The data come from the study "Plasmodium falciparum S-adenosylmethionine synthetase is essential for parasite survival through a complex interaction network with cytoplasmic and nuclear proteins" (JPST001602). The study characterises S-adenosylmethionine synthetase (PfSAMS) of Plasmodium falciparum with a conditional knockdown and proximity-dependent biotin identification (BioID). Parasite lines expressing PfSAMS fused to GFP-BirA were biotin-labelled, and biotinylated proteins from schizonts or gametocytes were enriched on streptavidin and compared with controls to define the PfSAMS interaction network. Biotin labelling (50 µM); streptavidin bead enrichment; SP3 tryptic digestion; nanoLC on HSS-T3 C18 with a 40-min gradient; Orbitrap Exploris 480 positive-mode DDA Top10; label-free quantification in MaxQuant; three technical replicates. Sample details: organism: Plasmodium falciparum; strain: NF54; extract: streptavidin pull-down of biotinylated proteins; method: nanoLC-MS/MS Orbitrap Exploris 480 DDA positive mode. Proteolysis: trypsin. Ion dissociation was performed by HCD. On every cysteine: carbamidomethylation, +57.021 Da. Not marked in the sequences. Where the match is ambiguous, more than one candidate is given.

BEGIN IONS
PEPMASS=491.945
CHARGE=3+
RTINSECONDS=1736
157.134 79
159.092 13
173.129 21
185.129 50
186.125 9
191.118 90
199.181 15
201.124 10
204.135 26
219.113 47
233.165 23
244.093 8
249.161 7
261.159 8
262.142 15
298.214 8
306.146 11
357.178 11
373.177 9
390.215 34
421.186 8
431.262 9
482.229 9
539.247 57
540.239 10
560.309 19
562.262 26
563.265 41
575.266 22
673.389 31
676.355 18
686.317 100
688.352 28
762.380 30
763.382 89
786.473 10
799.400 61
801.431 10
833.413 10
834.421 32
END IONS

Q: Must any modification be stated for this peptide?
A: No modification to report.

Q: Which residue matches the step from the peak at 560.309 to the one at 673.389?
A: A residue mass of 113.084, that of leucine or isoleucine (L/I), matches the observed gap of 113.080.

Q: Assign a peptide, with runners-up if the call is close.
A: KTSEEILLENIGK (0.99)

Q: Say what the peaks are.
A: {"b(3)²⁺": 159.09, "y(2)-H2O": 186.13, "y(2)": 204.14, "y(4)": 431.26, "y(5)": 560.31, "b(5)": 575.27, "y(6)": 673.39, "b(6)": 688.35, "y(7)": 786.47, "b(7)": 801.43}
Probably co-isolated: FASLGDWGK (2+), giving b(2) 219.11, b(3) 306.15, y(3) 390.22, y(5) 562.26, y(7) 762.38, y(8) 833.41